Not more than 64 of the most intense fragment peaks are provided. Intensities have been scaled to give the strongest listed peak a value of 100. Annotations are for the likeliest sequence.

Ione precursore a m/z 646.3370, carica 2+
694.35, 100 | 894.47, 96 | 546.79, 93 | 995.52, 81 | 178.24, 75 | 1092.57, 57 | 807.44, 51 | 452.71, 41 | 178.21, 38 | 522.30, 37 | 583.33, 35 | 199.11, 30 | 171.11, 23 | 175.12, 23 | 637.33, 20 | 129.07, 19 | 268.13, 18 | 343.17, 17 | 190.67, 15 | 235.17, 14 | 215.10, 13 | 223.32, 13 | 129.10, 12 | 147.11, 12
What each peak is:
  129.07 b2
  171.11 internal-LG
  175.12 y1
  199.11 internal-PT
  522.30 y4
  546.79 y10^2
  637.33 y5
  694.35 y6
  807.44 y7
  894.47 y8
  995.52 y9
  1092.57 y10
Possible identities:
- AGAPTSLGDFTVR 0.99
Bond coverage: 9 of 12
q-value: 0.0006
Protein match: Uncharacterized protein (I4F81_010924, A0ACC3CF97)
Position in protein: 262-274
Neutral mass: 1290.659 Da
Order not fixed by the main ion series: A1-G2, F10-V12

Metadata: The sample under study is from Pyropia haitanensis. Sample conditions: material: thalli; treatment: hydrated (control). For digestion, trypsin was used. Run on Orbitrap Fusion Lumos, fragmented with HCD.